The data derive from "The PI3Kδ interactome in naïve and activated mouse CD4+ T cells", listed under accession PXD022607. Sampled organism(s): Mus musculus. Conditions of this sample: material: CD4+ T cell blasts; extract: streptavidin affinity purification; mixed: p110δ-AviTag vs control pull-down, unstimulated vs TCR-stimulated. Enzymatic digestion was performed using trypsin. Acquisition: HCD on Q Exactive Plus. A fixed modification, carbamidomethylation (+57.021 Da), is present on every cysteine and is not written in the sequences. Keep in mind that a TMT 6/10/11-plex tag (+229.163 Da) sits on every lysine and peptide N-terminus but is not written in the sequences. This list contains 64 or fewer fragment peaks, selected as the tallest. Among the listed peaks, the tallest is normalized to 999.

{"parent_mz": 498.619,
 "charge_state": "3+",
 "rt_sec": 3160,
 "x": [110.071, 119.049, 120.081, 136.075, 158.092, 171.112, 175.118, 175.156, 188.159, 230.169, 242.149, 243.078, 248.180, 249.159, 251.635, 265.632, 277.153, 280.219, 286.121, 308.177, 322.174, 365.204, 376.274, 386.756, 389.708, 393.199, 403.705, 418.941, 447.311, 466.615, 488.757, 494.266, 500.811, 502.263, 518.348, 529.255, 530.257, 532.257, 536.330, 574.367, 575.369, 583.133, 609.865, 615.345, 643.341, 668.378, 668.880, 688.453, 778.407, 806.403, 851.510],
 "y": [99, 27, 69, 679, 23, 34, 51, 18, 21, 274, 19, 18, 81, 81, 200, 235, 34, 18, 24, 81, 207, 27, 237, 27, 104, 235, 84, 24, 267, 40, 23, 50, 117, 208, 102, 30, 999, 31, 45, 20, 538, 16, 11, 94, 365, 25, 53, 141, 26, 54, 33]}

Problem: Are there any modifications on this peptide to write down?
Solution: Yes, it is modified: dioxidation on M1.

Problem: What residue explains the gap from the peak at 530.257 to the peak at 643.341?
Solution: A residue mass of 113.084, that of leucine or isoleucine (L/I), matches the observed gap of 113.084.

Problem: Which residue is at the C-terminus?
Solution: Lysine (K)

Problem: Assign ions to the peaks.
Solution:
* 376.27 = y1
* 447.31 = y2
* 518.35 = y3
* 575.37 = y4
* 688.45 = y5
* 851.51 = y6
* 393.20 = b1
* 530.26 = b2
* 265.63 = b2(2+)
* 643.34 = b3
* 322.17 = b3(2+)
* 806.40 = b4
* 403.71 = b4(2+)
* 488.76 = b6(2+)
* 365.20 = a1
* 502.26 = a2
* 615.35 = a3
* 778.41 = a4
* 171.11 = internal-LG
* 242.15 = internal-LGA
* 249.16 = internal-LY-CO
* 277.15 = internal-LY
* 110.07 = imm H
* 136.08 = imm Y
* 230.17 = tag ion

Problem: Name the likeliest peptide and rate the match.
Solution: M[Dioxidation]HLYLGAAK, 90%

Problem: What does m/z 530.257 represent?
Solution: At m/z 530.257 the ion is b2, which denotes the first 2 residues (MH), charge 1+.